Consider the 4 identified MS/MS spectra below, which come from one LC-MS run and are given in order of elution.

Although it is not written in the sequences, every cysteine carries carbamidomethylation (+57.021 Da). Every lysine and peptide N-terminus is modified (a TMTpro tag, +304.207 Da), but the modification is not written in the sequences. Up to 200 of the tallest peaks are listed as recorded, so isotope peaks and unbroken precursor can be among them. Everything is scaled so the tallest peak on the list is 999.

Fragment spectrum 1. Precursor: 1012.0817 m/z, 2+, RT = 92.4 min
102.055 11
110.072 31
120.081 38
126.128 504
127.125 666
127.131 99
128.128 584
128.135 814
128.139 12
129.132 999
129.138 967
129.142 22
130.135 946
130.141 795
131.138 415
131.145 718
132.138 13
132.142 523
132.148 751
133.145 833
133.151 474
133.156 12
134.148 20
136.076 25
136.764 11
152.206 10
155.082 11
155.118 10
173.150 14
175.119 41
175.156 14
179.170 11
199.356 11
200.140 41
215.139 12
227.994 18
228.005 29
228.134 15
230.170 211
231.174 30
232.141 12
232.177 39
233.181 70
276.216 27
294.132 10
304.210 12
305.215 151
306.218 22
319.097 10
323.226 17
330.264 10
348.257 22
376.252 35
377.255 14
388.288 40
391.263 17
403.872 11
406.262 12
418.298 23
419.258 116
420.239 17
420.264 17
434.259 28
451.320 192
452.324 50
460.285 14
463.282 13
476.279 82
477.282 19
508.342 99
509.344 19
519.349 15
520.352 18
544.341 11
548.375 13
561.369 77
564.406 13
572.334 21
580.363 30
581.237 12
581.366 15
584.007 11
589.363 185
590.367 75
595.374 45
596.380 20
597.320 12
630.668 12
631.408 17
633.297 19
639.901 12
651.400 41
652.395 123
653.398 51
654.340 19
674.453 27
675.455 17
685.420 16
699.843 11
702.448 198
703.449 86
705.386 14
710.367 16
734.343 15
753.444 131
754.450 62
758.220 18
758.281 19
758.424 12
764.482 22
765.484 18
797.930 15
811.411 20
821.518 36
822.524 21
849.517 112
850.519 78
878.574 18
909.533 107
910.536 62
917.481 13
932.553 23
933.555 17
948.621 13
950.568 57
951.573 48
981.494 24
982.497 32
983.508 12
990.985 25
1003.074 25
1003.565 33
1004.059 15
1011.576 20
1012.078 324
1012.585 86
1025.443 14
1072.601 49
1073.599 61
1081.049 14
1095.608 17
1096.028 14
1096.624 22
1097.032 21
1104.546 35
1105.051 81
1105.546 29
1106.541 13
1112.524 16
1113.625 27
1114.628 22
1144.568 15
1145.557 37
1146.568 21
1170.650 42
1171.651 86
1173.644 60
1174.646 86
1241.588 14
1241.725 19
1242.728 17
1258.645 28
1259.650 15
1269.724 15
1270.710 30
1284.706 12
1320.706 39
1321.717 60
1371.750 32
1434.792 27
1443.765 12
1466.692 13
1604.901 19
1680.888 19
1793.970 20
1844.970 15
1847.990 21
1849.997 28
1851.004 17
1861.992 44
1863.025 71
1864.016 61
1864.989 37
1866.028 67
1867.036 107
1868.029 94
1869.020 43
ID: NGLLFTYGVTGSGK with an M+1 precursor
Estimated probability: 0.99
PTMs: only the fixed ones; Intensity explained: 83%; Precursor neutral mass: 2022.149 Da (M+1 peak)
Ions assigned:
  120.081 immonium F
  126.128 reporter ion
  127.125 reporter ion
  127.131 reporter ion
  128.128 reporter ion
  128.135 reporter ion
  128.139 reporter ion
  129.132 reporter ion
  129.138 reporter ion
  129.142 reporter ion
  130.135 reporter ion
  130.141 reporter ion
  131.138 reporter ion
  131.145 reporter ion
  132.138 reporter ion
  132.142 reporter ion
  132.148 reporter ion
  133.145 reporter ion
  133.151 reporter ion
  133.156 reporter ion
  134.148 reporter ion
  136.076 immonium Y
  305.215 intact tag
  306.218 intact tag 13C
  391.263 a1
  419.258 b1
  420.264 b1 13C
  451.320 y1
  452.324 y1 13C
  476.279 b2
  477.282 b2 13C
  508.342 y2
  509.344 y2 13C
  561.369 a3
  572.334 b3-NH3
  589.363 b3
  590.367 b3 13C
  595.374 y3
  596.380 y3 13C
  652.395 y4
  653.398 y4 13C
  674.453 a4
  675.455 a4 13C
  685.420 b4-NH3
  702.448 b4
  703.449 b4 13C
  753.444 y5
  754.450 y5 13C
  821.518 a5
  822.524 a5 13C
  849.517 b5
  850.519 b5 13C
  909.533 y7
  910.536 y7 13C
  932.553 b6-H2O
  933.555 b6-H2O 13C
  950.568 b6
  951.573 b6 13C
  1003.074 p-NH3++
  1011.576 p++
  1012.078 p++ 13C
  1012.585 p++ 13C2
  1072.601 y8
  1073.599 y8 13C
  1095.608 b7-H2O
  1113.625 b7
  1114.628 b7 13C
  1170.650 b8
  1171.651 b8 13C
  1173.644 y9
  1174.646 y9 13C
  1241.725 a9
  1242.728 a9 13C
  1269.724 b9
  1320.706 y10
  1321.717 y10 13C

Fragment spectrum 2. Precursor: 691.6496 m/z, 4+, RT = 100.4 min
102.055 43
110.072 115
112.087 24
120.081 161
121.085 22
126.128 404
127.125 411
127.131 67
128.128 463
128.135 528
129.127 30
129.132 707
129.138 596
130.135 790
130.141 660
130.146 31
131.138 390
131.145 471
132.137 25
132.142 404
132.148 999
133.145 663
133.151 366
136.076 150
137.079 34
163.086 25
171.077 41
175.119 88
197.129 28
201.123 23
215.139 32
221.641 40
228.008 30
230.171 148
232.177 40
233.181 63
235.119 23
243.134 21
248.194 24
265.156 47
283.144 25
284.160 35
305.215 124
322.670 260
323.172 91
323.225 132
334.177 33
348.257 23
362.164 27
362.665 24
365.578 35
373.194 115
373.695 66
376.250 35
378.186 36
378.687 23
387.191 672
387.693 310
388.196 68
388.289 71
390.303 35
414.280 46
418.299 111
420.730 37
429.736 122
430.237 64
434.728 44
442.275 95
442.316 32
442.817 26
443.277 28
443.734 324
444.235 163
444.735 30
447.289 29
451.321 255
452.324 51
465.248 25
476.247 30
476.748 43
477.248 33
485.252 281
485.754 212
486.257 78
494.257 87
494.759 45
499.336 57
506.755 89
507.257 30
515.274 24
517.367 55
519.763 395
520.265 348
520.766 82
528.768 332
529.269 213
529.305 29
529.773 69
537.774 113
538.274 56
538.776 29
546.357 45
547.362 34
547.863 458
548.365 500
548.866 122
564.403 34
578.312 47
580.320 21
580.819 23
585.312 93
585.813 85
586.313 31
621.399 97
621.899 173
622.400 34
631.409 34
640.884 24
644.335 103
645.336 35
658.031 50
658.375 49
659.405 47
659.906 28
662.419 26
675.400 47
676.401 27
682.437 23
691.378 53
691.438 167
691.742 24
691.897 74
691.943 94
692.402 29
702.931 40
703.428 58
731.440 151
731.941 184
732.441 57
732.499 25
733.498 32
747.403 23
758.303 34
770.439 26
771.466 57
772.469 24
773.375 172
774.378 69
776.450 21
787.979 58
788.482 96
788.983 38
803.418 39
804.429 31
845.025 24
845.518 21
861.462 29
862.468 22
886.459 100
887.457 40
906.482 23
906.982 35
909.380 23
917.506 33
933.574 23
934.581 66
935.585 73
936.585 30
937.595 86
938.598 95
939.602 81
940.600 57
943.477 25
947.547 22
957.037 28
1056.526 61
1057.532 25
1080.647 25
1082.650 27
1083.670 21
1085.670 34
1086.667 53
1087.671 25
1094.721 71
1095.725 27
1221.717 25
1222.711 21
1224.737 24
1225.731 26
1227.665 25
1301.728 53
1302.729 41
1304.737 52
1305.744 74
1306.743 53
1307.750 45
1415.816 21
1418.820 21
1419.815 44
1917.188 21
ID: HSDELTSLLGYFPNKK with an M+2 precursor
Estimated probability: 0.99
PTMs: only the fixed ones; Intensity explained: 75%; Precursor neutral mass: 2762.569 Da (M+2 peak)
Ions assigned:
  102.055 immonium E
  110.072 immonium H
  120.081 immonium F
  121.085 immonium F 13C
  126.128 reporter ion
  127.125 reporter ion
  127.131 reporter ion
  128.128 reporter ion
  128.135 reporter ion
  129.127 reporter ion
  129.132 reporter ion
  129.138 reporter ion
  130.135 reporter ion
  130.141 reporter ion
  130.146 reporter ion
  131.138 reporter ion
  131.145 reporter ion
  132.137 reporter ion
  132.142 reporter ion
  132.148 reporter ion
  133.145 reporter ion
  133.151 reporter ion
  136.076 immonium Y
  137.079 immonium Y 13C
  197.129 int(LT-H2O)
  201.123 int(SL)
  215.139 int(LT)
  221.641 b1++
  243.134 int(EL)
  265.156 b2++
  305.215 intact tag
  322.670 b3++
  323.172 b3++ 13C
  334.177 int(LGY)
  365.578 y4+++
  378.186 b4-H2O++
  378.687 b4-H2O++ 13C
  387.191 b4++
  387.693 b4++ 13C
  388.196 b4++ 13C2
  414.280 a1
  434.728 b5-H2O++
  442.275 b1
  442.316 y2++
  442.817 y2++ 13C
  443.277 b1 13C
  443.734 b5++
  444.235 b5++ 13C
  444.735 b5++ 13C2
  451.321 y1
  452.324 y1 13C
  485.252 b6-H2O++
  485.754 b6-H2O++ 13C
  486.257 b6-H2O++ 13C2
  494.257 b6++
  494.759 b6++ 13C
  499.336 y3++
  528.768 b7-H2O++
  529.269 b7-H2O++ 13C
  529.305 b2
  529.773 b7-H2O++ 13C2
  537.774 b7++
  538.274 b7++ 13C
  538.776 b7++ 13C2
  547.863 y4++
  548.365 y4++ 13C
  548.866 y4++ 13C2
  585.312 b8-H2O++
  585.813 b8-H2O++ 13C
  586.313 b8-H2O++ 13C2
  621.399 y5++
  621.899 y5++ 13C
  622.400 y5++ 13C2
  644.335 b3
  645.336 b3 13C
  702.931 y6++
  703.428 y6++ 13C
  731.440 y7++
  731.941 y7++ 13C
  732.441 y7++ 13C2
  773.375 b4
  774.378 b4 13C
  787.979 y8++
  788.482 y8++ 13C
  788.983 y8++ 13C2
  886.459 b5
  887.457 b5 13C
  1056.526 b7-H2O
  1057.532 b7-H2O 13C
  1094.721 y4
  1095.725 y4 13C

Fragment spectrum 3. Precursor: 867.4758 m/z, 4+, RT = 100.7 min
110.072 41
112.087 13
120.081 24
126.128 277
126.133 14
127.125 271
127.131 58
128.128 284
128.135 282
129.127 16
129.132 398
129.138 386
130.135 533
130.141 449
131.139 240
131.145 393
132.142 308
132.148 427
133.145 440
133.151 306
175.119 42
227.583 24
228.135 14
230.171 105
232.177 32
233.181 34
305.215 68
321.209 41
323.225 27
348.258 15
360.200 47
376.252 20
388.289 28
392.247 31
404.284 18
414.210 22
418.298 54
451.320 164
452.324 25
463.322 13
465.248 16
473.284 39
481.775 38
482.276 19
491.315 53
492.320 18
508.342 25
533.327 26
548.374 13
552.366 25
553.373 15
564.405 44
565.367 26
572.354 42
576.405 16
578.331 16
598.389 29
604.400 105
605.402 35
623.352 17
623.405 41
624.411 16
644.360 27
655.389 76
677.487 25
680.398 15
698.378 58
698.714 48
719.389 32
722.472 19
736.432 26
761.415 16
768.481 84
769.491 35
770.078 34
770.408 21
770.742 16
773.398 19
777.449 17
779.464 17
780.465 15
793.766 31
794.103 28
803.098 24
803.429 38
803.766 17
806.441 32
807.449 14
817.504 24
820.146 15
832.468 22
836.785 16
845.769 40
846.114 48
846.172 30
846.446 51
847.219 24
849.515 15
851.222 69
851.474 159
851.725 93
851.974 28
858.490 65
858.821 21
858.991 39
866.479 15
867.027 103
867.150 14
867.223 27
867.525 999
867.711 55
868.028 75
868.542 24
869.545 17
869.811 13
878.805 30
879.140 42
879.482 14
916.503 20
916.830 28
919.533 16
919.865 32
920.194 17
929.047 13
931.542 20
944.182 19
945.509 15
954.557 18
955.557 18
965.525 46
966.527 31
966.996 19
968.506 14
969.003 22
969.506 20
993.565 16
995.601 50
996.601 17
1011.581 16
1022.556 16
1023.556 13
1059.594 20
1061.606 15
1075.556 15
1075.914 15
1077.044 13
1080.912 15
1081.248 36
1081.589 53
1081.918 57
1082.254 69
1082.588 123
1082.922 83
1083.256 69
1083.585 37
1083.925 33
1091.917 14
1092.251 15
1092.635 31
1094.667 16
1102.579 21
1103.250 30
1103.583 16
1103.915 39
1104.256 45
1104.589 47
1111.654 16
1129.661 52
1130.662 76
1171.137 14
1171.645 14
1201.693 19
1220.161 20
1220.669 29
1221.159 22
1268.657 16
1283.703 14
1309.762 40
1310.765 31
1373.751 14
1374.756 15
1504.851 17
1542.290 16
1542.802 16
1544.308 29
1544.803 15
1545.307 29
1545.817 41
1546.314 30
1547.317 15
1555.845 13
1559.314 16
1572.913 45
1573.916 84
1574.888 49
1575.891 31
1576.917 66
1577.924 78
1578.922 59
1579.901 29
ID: CLLDRVPEEEKDTNVQVLM(ox)VLGAGR with an M+1 precursor
Estimated probability: 0.85
Runners-up: CLLDRVPEEEKDTN(deam)VQVLM(ox)VLGAGR, 0.10
A deamidated peptide is hard to tell from a heavier isotope of the unmodified one.
PTMs: oxidation on M19; Intensity explained: 55%; Precursor neutral mass: 3465.874 Da (M+1 peak)
Ions assigned (best match):
  112.087 immonium R-NH3
  126.128 reporter ion
  126.133 reporter ion
  127.125 reporter ion
  127.131 reporter ion
  128.128 reporter ion
  128.135 reporter ion
  129.127 reporter ion
  129.132 reporter ion
  129.138 reporter ion
  130.135 reporter ion
  130.141 reporter ion
  131.139 reporter ion
  131.145 reporter ion
  132.142 reporter ion
  132.148 reporter ion
  133.145 reporter ion
  133.151 reporter ion
  175.119 y1
  305.215 intact tag
  360.200 y4
  465.248 b1
  473.284 y5
  481.775 b5++
  482.276 b5++ 13C
  572.354 y6
  578.331 b2
  644.360 b8++
  655.389 y7-CH4SO
  698.378 b12+++
  698.714 b12+++ 13C
  719.389 y7
  770.078 b14+++
  770.408 b14+++ 13C
  770.742 b14+++ 13C2
  773.398 b10++
  803.098 b15+++
  803.429 b15+++ 13C
  803.766 b15+++ 13C2
  806.441 b4
  807.449 b4 13C
  832.468 y8
  851.222 p-CH4SO++++
  851.474 p-CH4SO++++ 13C
  851.725 p-CH4SO++++ 13C2
  851.974 p-CH4SO++++ 13C3
  867.223 p++++
  878.805 b17+++
  879.140 b17+++ 13C
  879.482 b17+++ 13C2
  916.503 b18+++
  916.830 b18+++ 13C
  931.542 y9
  945.509 b5-NH3
  965.525 b19+++
  995.601 y10-CH4SO
  996.601 y10-CH4SO 13C
  1059.594 y10
  1061.606 b6
  1094.667 y11-CH4SO
  1309.762 y13-CH4SO
  1310.765 y13-CH4SO 13C
  1373.751 y13
  1374.756 y13 13C

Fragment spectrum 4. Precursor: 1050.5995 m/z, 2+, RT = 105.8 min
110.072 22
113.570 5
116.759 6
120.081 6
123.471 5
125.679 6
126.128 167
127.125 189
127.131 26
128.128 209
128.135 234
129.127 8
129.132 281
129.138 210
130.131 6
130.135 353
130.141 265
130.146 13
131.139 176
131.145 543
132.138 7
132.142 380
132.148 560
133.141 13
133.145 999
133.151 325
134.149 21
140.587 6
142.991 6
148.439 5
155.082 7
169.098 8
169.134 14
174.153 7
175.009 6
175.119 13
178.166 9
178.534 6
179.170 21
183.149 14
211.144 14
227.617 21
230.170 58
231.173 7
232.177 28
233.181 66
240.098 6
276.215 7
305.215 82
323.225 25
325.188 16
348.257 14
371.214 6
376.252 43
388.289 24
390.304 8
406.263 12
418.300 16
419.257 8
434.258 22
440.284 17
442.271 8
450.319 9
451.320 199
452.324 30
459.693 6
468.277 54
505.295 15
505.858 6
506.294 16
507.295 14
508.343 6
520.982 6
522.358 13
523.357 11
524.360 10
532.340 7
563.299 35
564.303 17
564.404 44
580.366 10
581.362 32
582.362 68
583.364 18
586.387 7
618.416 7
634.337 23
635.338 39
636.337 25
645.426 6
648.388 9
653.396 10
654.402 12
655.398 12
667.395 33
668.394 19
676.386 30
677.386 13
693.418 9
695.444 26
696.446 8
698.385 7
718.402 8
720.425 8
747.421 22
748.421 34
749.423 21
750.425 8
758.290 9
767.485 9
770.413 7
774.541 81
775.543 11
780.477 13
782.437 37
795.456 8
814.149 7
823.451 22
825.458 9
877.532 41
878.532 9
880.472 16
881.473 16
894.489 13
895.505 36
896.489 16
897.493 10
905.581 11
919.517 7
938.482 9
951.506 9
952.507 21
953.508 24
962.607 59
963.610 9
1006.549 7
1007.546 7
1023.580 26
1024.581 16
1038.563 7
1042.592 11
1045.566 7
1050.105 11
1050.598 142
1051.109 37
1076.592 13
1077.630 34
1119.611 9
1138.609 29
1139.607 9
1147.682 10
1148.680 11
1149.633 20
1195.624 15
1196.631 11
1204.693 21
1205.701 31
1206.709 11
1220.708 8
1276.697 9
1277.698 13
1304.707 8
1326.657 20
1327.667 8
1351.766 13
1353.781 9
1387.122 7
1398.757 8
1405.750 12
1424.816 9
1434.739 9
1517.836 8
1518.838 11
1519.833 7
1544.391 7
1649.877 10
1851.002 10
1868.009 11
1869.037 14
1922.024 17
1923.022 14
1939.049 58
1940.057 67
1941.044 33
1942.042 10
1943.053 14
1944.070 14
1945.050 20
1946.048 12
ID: YLSNLQN(deam)GMPLLK
Estimated probability: 0.90
PTMs: deamidation on N7; Intensity explained: 73%; Precursor neutral mass: 2099.184 Da
Ions assigned:
  126.128 reporter ion
  127.125 reporter ion
  127.131 reporter ion
  128.128 reporter ion
  128.135 reporter ion
  129.127 reporter ion
  129.132 reporter ion
  129.138 reporter ion
  130.131 reporter ion
  130.135 reporter ion
  130.141 reporter ion
  130.146 reporter ion
  131.139 reporter ion
  131.145 reporter ion
  132.138 reporter ion
  132.142 reporter ion
  132.148 reporter ion
  133.141 reporter ion
  133.145 reporter ion
  133.151 reporter ion
  134.149 reporter ion
  305.215 intact tag
  440.284 a1
  451.320 y1
  452.324 y1 13C
  468.277 b1
  564.404 y2
  581.362 b2
  774.541 y4
  775.543 y4 13C
  782.437 b4
  905.581 y5
  962.607 y6
  963.610 y6 13C
  1006.549 b6-NH3
  1007.546 b6-NH3 13C
  1023.580 b6
  1024.581 b6 13C
  1050.598 p++
  1077.630 y7
  1138.609 b7
  1139.607 b7 13C
  1195.624 b8
  1196.631 b8 13C
  1326.657 b9
  1327.667 b9 13C
  1649.877 b12

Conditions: Cells lysed in strong lysis buffer, trypsin digestion, TMT labelling, glycopeptide enrichment with phenylboronic acid beads (glyco proteome), off-line pre-fractionation, nano-LC-MS/MS on Orbitrap (Q Exactive Plus / Exploris 480). Sample details: organism: Homo sapiens; influenza A virus; strain: A549; material: cells; fraction: F13. Digested with trypsin. These are HCD spectra.